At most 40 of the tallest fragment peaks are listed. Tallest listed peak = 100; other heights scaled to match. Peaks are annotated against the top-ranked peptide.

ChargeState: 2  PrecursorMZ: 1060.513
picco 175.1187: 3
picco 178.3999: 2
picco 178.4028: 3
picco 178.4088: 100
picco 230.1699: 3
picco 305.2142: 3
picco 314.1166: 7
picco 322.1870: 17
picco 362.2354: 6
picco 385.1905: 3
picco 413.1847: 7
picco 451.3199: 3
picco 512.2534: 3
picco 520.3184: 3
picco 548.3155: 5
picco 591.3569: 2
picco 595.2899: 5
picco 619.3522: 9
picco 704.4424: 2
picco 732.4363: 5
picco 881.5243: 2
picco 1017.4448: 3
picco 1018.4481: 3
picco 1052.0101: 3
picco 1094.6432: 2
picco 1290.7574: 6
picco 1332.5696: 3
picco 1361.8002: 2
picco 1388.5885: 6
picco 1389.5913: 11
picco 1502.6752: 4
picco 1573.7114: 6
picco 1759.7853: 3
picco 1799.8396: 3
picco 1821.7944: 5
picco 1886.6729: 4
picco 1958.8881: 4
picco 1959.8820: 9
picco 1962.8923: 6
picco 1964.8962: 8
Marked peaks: 175.12 y1+ +R, 322.19 y2+ +F, 1017.44 y8+, 1388.59 y13+, 362.24 b1+ +(+304.21)-G, 548.32 b2+ +W, 619.35 b3+ +A, 732.44 b4+ +L, 520.32 a2+, 591.36 a3+, 704.44 a4+, 305.21 intact tag, 1018.45 y8+ 13C
Best candidate: (+304.21)-GWALGGGAEFTTAC(+57.02)DFR
Est. probability: 0.90
PTMs: a TMTpro tag on the N-terminus and carbamidomethylation on C14
Monoisotopic mass: 2119.0118 Da
Share of listed intensity explained: 23%
Cleavages seen: 7 of 16
Protein: Ethylmalonyl-CoA decarboxylase (ECHDC1, Q9NTX5)
Residues: 156-172
Species: Homo sapiens

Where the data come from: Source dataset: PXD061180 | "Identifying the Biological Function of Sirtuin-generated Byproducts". Taxon: Homo sapiens. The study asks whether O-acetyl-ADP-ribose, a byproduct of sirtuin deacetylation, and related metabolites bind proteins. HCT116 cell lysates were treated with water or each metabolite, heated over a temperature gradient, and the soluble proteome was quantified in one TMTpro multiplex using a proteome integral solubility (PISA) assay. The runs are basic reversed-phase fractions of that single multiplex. Proteins were proteolysed with trypsin. Instrument used: Orbitrap Fusion Lumos. Fragmentation used: HCD.